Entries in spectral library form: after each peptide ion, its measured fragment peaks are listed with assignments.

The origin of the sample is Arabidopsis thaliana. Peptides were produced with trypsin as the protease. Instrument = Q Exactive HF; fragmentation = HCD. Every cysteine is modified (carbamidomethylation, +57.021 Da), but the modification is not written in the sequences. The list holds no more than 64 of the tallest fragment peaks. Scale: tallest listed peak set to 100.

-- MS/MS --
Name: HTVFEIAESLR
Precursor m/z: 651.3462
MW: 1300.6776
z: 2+
#m/z|Abundance|label
102.055|2.9|E immonium
110.072|100.0|H immonium
120.081|24.8|F immonium
129.102|9.9|
130.066|2.5|
130.086|2.9|
136.076|15.0|
138.066|2.8|
147.113|4.6|
156.077|3.0|
159.076|2.8|
159.091|4.7|
166.097|8.4|
173.128|5.9|TV-CO internal
175.119|12.4|y1
187.144|16.4|
194.093|3.8|
195.088|15.9|
201.123|4.7|TV internal
211.119|10.0|a2
213.087|4.6|
215.139|5.0|
221.104|6.1|b2-H2O
227.103|4.0|
239.114|71.1|b2
276.145|12.6|
277.117|3.3|FE internal
283.143|11.2|
288.120|3.6|AES internal
292.177|3.5|
294.155|7.2|
301.974|4.1|
302.162|6.9|
306.159|12.6|
311.139|5.2|
320.173|7.5|b3-H2O
338.183|9.7|b3
342.129|5.7|
359.194|3.4|
375.236|8.1|y3
485.250|4.5|b4
489.200|3.0|
504.278|4.9|y4
575.317|11.1|y5
580.942|3.4|
614.294|4.1|b5
620.331|4.0|
626.810|5.5|
642.341|83.9|precursor-H2O++
648.325|3.0|
688.399|13.2|y6
700.348|2.7|
704.400|4.4|
817.443|13.1|y7
818.432|7.4|
822.380|4.1|
870.904|4.1|
947.468|2.9|
964.512|38.9|y8
1021.489|5.8|
1063.580|53.2|y9
1164.628|33.8|y10
1174.606|15.2|
1252.612|4.6|
Probability correct: 99%

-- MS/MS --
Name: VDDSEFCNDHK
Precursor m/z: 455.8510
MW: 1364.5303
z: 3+
#m/z|Abundance|label
110.072|34.6|H immonium
120.081|14.0|F immonium
136.076|11.1|
147.113|11.3|y1
169.098|6.6|
175.071|9.2|
185.056|14.0|
187.108|12.0|a2
203.066|14.8|
209.978|12.2|
210.005|40.9|
210.025|21.7|
215.103|11.9|b2
217.082|21.2|
231.061|24.2|
245.892|32.6|
247.081|7.4|
266.162|6.4|y2-H2O
277.898|9.8|
279.970|6.3|
280.115|6.5|
284.172|27.7|y2
289.899|100.0|
300.082|9.3|DDS-H2O internal
302.094|13.5|
307.910|79.3|
314.098|7.5|
318.095|8.6|DDS internal
352.907|10.3|
410.671|9.1|y6++
442.487|6.8|
513.237|8.6|y4
518.717|8.2|y8++
519.214|8.3|
576.227|6.4|y9++
633.741|8.6|y10++
673.273|33.6|y5
674.263|6.9|
820.338|46.5|y6
Probability correct: 99%

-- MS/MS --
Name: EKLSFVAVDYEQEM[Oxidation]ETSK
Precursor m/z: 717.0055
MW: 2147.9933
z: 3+
#m/z|Abundance|label
102.055|12.3|a1
120.081|24.3|F immonium
129.102|35.4|y1-H2O
130.086|7.5|y1-NH3
136.076|100.0|Y immonium
143.118|16.8|
147.113|18.9|y1
171.112|14.6|
208.643|17.6|
215.102|17.1|VD internal
234.145|31.2|y2
240.134|20.6|b2-H2O
251.102|37.9|DY-CO internal
258.108|7.9|EQ internal
258.145|11.2|b2
265.118|10.9|YE-CO internal
279.097|15.1|DY internal
286.140|21.9|AVD internal
293.113|17.0|YE internal
330.181|8.1|
335.192|22.9|y3
371.229|9.6|b3
405.214|8.5|SFVA internal
408.139|9.6|DYE internal
425.684|12.7|y7-H2O++
464.236|18.3|y4
477.267|11.7|
547.272|8.4|y5-CH4SO
580.738|8.4|y9++
587.319|12.3|b5-H2O
592.295|14.4|
605.332|11.1|b5
611.271|24.0|y5
633.342|8.7|
676.320|9.2|
686.389|22.4|b6-H2O
704.393|30.2|b6
722.299|10.1|y6-H2O
740.312|48.0|y6
757.424|29.2|b7-H2O
775.436|43.9|b7
787.345|8.2|
788.416|14.9|
804.371|13.7|y7-CH4SO
818.416|28.0|
820.415|7.5|
850.362|9.1|y7-H2O
851.348|28.5|y7-NH3
856.491|7.2|b8-H2O
868.372|60.1|y7
874.505|14.5|b8
933.417|11.6|y8-CH4SO
937.430|11.7|y16-H2O++
971.528|9.1|b9-H2O
972.946|8.8|
979.407|13.0|y8-H2O
989.530|44.7|b9
997.415|47.1|y8
1096.476|8.4|y9-CH4SO
1152.587|9.1|b10
1160.474|18.3|y9
1211.507|9.3|y10-CH4SO
1257.484|8.2|y10-H2O
1275.506|32.8|y10
Probability correct: 99%

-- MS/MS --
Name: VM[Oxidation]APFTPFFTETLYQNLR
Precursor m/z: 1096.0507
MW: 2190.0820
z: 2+
#m/z|Abundance|label
120.081|6.0|F immonium
166.086|29.9|
175.118|5.4|y1
212.256|5.1|
217.134|8.1|PF-CO internal
230.084|5.6|
245.128|25.7|PF internal
247.111|59.9|b2
254.149|6.4|b3-CH4SO
302.076|28.8|
318.148|38.6|b3
328.164|9.9|PFT-H2O internal
346.174|28.5|PFT internal
382.418|4.2|
399.201|7.4|
402.245|6.9|y3
417.211|10.3|APFT internal
530.301|8.7|y4
562.268|7.5|b5
599.319|4.6|b6-CH4SO
635.322|6.3|a6
645.313|14.6|b6-H2O
663.316|22.2|b6
693.362|16.7|y5
806.428|8.6|y13-H2O++
815.425|5.3|y13++
907.488|7.2|y7
937.485|7.6|y15++
973.013|6.8|y16++
1036.537|6.9|y8
1137.585|21.6|y9
1284.646|15.8|y10
1528.776|100.0|y12
1629.825|6.4|y13
1873.936|19.2|y15
1874.906|17.0|
Probability correct: 99%

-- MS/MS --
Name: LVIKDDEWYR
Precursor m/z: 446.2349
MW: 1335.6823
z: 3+
#m/z|Abundance|label
102.056|2.4|E immonium
110.072|3.2|
129.094|1.3|
129.102|89.2|
130.065|5.4|
130.087|2.4|
136.076|6.8|Y immonium
141.102|1.1|
147.113|4.8|
158.092|2.2|y1-NH3
159.091|13.6|W immonium
175.119|13.5|y1
180.102|1.3|
183.113|3.0|
185.150|1.3|
185.165|100.0|a2
187.145|1.1|
197.129|1.3|
197.165|1.2|
201.124|1.0|
209.702|5.4|
209.723|2.0|
213.160|23.7|b2
225.160|2.2|
226.119|2.6|
233.128|4.5|
242.186|9.7|IK internal
244.130|3.3|KD internal
254.121|4.3|y3-NH3++
260.197|2.7|
261.125|2.8|
261.156|1.8|
272.124|2.8|
277.086|1.3|
301.968|2.7|
321.156|2.7|y2-NH3
338.182|21.9|y2
357.214|3.7|IKD internal
359.158|2.7|KDD internal
397.256|1.2|
472.241|3.8|IKDD internal
488.201|1.4|KDDE internal
497.221|2.3|y7-H2O++
497.717|8.4|y7-NH3++
506.230|41.8|y7++
524.261|20.2|y3
553.771|1.1|y8-H2O++
562.772|24.7|y8++
573.282|2.4|b9-NH3++
591.299|2.7|
601.283|3.0|
612.306|8.1|y9++
632.337|4.2|
635.295|3.0|y4-H2O
653.304|12.4|y4
684.394|1.3|b6
768.332|15.1|y5
777.378|2.6|
795.395|7.0|
813.442|1.2|b7
865.349|2.3|y6-H2O
883.358|66.7|y6
883.558|1.4|
1011.454|23.4|y7
Probability correct: 99%

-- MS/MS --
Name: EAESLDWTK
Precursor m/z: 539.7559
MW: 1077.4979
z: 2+
#m/z|Abundance|label
102.056|31.3|a1
110.072|48.4|
120.081|19.7|
129.103|56.2|y1-H2O
130.049|6.4|
130.086|29.7|y1-NH3
136.076|100.0|
147.113|50.2|y1
155.082|29.6|
156.077|4.6|
159.091|37.5|W immonium
166.087|21.9|
171.076|9.3|
173.093|21.3|a2
175.119|22.0|
183.076|29.3|b2-H2O
184.072|6.2|
185.092|21.0|
187.108|5.1|
193.098|11.0|
199.071|5.2|
201.088|9.0|b2
201.124|5.5|
209.202|18.9|
209.227|45.4|
213.087|20.3|
217.081|8.2|
230.082|5.0|
230.113|10.5|
247.111|7.5|
248.160|23.9|y2
253.094|9.9|
258.143|5.3|
282.073|8.4|
299.100|4.7|
301.943|9.9|
301.983|9.4|
312.119|5.8|b3-H2O
316.163|4.5|
333.193|38.2|
381.146|6.6|
399.151|6.2|b4-H2O
423.728|4.5|
434.238|9.4|y3
489.281|11.1|
517.725|5.2|
549.268|35.1|y4
585.265|5.7|
618.321|19.9|
620.555|4.9|
662.343|10.1|y5
749.383|31.8|y6
781.388|10.8|
878.423|8.4|y7
993.428|7.7|
1063.917|5.6|
Probability correct: 99%